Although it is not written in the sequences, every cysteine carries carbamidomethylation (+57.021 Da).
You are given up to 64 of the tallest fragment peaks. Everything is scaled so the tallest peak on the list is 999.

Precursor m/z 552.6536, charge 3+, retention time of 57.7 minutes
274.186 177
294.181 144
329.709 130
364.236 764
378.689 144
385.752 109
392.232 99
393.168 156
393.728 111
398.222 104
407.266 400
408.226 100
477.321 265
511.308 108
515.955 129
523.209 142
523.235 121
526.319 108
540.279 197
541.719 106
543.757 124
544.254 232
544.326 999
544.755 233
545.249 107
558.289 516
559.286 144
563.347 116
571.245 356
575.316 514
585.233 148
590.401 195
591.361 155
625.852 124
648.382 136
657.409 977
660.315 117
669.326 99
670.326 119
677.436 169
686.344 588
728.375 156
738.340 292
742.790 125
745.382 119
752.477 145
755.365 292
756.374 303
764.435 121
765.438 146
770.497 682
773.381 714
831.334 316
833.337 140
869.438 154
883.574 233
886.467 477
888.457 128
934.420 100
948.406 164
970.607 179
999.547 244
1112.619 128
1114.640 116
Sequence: unknown

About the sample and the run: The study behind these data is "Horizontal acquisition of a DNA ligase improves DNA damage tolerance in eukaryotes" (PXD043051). Sample origin: Adineta vaga. Sample conditions: material: whole animal soluble protein extract. The protein sample was treated with trypsin for digestion. Spectra were acquired on timsTOF Pro.